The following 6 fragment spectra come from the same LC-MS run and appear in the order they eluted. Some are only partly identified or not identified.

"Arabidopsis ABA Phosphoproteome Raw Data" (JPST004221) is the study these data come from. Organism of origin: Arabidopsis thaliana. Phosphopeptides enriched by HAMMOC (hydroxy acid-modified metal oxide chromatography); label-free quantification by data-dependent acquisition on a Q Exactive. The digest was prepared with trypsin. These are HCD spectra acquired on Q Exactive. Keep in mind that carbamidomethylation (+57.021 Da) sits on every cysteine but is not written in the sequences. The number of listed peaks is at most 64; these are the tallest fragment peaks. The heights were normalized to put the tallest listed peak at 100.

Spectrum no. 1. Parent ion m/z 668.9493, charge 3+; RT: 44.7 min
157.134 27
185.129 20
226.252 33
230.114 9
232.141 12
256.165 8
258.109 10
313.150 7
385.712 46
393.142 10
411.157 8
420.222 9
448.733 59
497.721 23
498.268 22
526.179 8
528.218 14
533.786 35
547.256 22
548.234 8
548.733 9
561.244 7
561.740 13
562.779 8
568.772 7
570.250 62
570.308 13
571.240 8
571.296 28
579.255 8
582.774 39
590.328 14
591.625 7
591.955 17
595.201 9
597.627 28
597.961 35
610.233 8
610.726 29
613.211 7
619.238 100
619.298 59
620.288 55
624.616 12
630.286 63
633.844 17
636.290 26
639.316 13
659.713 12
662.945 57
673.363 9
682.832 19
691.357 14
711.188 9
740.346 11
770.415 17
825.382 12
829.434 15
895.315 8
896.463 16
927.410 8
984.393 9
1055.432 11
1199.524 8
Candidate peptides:
1. QES(ph)TDSLAVGS(ph)PPKSEGR (likely)
2. QEST(ph)DSLAVGS(ph)PPKSEGR (unlikely)
Same sequence; the site is what is uncertain.
Protein match: Uncharacterized protein (At1g59710, A0A384L969); Position in protein: 194-211
Peak annotations (first sequence): 448.73 -> y9-H3PO4^2; 662.95 -> prec-H2O^3; 385.71 -> y7^2; 582.77 -> y11^2; 533.79 -> y11-H3PO4^2; 636.29 -> prec-H3PO4^3; 497.72 -> y9^2; 498.27 -> y10-H3PO4^2; 547.26 -> y10^2; 682.83 -> y13^2; 633.84 -> y13-H3PO4^2; 770.42 -> y7; 896.46 -> y9-H3PO4; 590.33 -> y12-H3PO4^2; 691.36 -> y14-H3PO4^2; 639.32 -> y12^2; 825.38 -> y16-H3PO4^2; 232.14 -> y2; 740.35 -> y14^2; 258.11 -> b2; 230.11 -> a2; 420.22 -> y8-H3PO4^2; 711.19 -> b6-NH3; 673.36 -> y6; 895.32 -> b8-NH3

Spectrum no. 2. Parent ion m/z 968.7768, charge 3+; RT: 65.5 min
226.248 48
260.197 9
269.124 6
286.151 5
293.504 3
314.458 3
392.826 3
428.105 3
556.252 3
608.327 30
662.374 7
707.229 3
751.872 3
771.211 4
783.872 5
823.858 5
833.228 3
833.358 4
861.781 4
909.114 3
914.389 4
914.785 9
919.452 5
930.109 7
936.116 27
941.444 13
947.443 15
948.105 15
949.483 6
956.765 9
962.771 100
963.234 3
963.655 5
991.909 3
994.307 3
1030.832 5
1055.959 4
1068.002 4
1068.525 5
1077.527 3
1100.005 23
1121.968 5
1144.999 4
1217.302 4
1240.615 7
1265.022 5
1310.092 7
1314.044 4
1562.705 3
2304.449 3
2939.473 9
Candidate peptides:
1. ERPRS(ph)PPTNSLSM(ox)DYQTADSESVLK (probable)
Mods: phosphorylation on S5 and oxidation on M13; Calculated mass: 2903.3008 Da
Peak annotations: 962.77 -> prec-H2O^3; 608.33 -> b5-H3PO4; 936.12 -> prec-H3PO4^3; 1100.01 -> y20^2; 947.44 -> prec-CH4SO^3; 260.20 -> y2; 1310.09 -> y23^2; 662.37 -> y6; 1240.62 -> y11; 269.12 -> b2-NH3; 949.48 -> y9; 823.86 -> b14-H2O^2; 783.87 -> b14-H3PO4^2; 286.15 -> b2; 1121.97 -> b19^2; 1265.02 -> b22-NH3^2; 1055.96 -> b18-NH3^2; 914.39 -> b15^2; 1314.04 -> b23-H2O^2; 1077.53 -> y10

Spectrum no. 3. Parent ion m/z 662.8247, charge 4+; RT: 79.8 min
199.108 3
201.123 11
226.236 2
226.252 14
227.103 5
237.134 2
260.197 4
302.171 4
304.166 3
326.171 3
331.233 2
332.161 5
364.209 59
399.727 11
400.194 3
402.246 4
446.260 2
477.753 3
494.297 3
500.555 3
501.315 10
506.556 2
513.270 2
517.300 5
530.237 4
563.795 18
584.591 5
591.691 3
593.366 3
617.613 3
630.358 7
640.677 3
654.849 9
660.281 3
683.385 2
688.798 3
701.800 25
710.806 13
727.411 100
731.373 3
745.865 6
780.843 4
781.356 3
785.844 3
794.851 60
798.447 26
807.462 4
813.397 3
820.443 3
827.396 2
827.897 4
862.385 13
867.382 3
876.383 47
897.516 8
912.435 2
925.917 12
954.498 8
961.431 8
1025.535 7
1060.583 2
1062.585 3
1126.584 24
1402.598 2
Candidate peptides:
1. RQDGLLHT(ph)TCGTPAYVAPEVINR (possible)
2. RQDGLLHTT(ph)CGTPAYVAPEVINR (unlikely)
3. RQDGLLHTTCGT(ph)PAYVAPEVINR (unlikely)
Same sequence; the site is what is uncertain.
Peak annotations (first sequence): 727.41 -> y6; 794.85 -> b14^2; 364.21 -> y6^2; 876.38 -> b15^2; 798.45 -> y7; 701.80 -> b12-H2O^2; 710.81 -> b12^2; 925.92 -> b16^2; 399.73 -> y7^2; 501.32 -> y4; 961.43 -> b17^2; 897.52 -> y8; 630.36 -> y5; 745.87 -> b14-H3PO4^2; 227.10 -> internal PE; 584.59 -> b15^3; 332.16 -> internal PAY; 827.90 -> b15-H3PO4^2 13C; 530.24 -> b14^3; 402.25 -> y3; 617.61 -> b16^3; 820.44 -> b7; 326.17 -> internal PEV; 660.28 -> b11^2; 199.11 -> internal TP; 867.38 -> b15-H2O^2; 400.19 -> b3; 785.84 -> b14-H2O^2; 827.40 -> b15-H3PO4^2; 506.56 -> b13^3; 1402.60 -> b12-H2O; 1060.58 -> y9; 683.39 -> b6

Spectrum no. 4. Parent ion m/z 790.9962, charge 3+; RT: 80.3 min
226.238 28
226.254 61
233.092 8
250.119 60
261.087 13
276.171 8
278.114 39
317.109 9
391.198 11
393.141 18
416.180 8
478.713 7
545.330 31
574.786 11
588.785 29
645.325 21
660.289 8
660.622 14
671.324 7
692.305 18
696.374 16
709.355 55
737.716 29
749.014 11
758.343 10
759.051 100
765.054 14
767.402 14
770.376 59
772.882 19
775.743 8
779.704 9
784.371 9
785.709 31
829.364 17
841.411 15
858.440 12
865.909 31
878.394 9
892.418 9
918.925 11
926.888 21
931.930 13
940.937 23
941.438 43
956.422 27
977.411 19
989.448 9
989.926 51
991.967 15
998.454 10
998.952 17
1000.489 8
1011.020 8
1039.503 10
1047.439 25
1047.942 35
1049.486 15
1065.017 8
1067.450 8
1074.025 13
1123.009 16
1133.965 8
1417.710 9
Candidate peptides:
1. NYDPSETS(ph)EKCHFPSFAFK (possible)
2. NYDPSET(ph)SEKCHFPSFAFK (unlikely)
3. NYDPSETSEKCHFPS(ph)FAFK (unlikely)
Same sequence; the site is what is uncertain.
Peak annotations (first sequence): 250.12 -> a2; 989.93 -> y16^2; 941.44 -> y16-H3PO4^2 13C; 278.11 -> b2; 1047.94 -> y17^2 13C; 1047.44 -> y17^2; 940.94 -> y16-H3PO4^2; 393.14 -> b3; 998.95 -> y17-H3PO4^2 13C; 696.37 -> y6; 660.62 -> y16^3 13C; 261.09 -> b2-NH3; 998.45 -> y17-H3PO4^2; 758.34 -> prec-H3PO4^3; 892.42 -> y15-H3PO4^2; 784.37 -> y13-H3PO4^2; 660.29 -> y16^3; 276.17 -> y2-H2O

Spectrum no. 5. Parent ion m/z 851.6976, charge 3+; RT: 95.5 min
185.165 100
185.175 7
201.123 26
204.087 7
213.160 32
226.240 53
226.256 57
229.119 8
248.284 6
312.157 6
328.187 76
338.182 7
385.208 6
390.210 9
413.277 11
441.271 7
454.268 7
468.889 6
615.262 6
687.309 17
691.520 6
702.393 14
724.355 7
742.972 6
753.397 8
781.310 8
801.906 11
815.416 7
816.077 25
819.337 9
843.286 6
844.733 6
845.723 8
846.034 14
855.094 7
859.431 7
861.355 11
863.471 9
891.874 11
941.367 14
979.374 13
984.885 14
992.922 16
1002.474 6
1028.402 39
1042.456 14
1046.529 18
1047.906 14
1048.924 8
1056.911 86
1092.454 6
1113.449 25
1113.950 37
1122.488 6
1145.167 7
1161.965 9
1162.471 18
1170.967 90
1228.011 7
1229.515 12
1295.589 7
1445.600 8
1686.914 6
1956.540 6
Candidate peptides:
1. VIDLGSSCFETDHLCSY(ph)VQSR (confident)
Mods: phosphorylation on Y17; Calculated mass: 2552.0713 Da
Peak annotations: 185.17 -> a2; 1170.97 -> y19^2; 1056.91 -> y17^2; 328.19 -> b3; 1028.40 -> y16^2; 1113.95 -> y18^2 13C; 213.16 -> b2; 201.12 -> internal ID-CO; 1113.45 -> y18^2; 1162.47 -> y19-H2O^2 13C; 1047.91 -> y17-H2O^2; 941.37 -> y14^2; 984.89 -> y15^2; 979.37 -> y7; 1229.52 -> y9; 413.28 -> a4; 861.36 -> y13^2; 819.34 -> y6; 390.21 -> y3; 1161.97 -> y19-H2O^2; 1445.60 -> y11; 229.12 -> internal ID; 441.27 -> b4; 1092.45 -> y8; 615.26 -> y9^2

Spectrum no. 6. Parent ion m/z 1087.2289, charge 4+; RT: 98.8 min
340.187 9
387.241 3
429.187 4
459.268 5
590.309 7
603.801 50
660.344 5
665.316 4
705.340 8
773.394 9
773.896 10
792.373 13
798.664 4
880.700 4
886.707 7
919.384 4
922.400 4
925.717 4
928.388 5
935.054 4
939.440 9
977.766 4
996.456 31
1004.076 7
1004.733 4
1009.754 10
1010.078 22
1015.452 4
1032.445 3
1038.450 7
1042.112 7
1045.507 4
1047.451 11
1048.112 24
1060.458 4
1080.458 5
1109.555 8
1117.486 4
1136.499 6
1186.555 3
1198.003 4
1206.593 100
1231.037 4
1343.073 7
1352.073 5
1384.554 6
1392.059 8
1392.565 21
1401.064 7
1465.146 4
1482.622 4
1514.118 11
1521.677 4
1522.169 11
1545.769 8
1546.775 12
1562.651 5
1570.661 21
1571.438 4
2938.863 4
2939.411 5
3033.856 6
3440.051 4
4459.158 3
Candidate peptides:
1. YQHHVGS(ph)APSSIHFNTQM(ox)NCYTGSPEIPLGFSDMGINR (unlikely)
2. YQHHVGSAPS(ph)SIHFNTQM(ox)NCYTGSPEIPLGFSDMGINR (unlikely)
3. YQHHVGSAPSS(ph)IHFNTQM(ox)NCYTGSPEIPLGFSDMGINR (unlikely)
4. YQHHVGSAPSSIHFNT(ph)QM(ox)NCYTGSPEIPLGFSDMGINR (unlikely)
Same sequence; the site is what is uncertain.
Peak annotations (first sequence): 1206.59 -> y11; 603.80 -> y11^2; 996.46 -> y9; 1392.57 -> b24-NH3^2; 1570.66 -> b27^2; 792.37 -> y7; 1546.78 -> y14 13C; 1047.45 -> b27^3; 1522.17 -> b27-H3PO4^2 13C; 1514.12 -> b26^2; 1009.75 -> b26^3; 773.90 -> y14^2 13C; 773.39 -> y14^2; 340.19 -> internal PEI; 939.44 -> y8; 1109.56 -> y10; 1392.06 -> b24-H2O^2; 705.34 -> y6; 1545.77 -> y14; 1401.06 -> b24^2; 590.31 -> y5; 1136.50 -> b30^3; 660.34 -> y12^2; 1352.07 -> b24-H3PO4^2; 459.27 -> y4; 922.40 -> b16^2; 1521.68 -> b27-H3PO4^2; 665.32 -> b5; 1465.15 -> b26-H3PO4^2; 1117.49 -> b29^3; 429.19 -> b3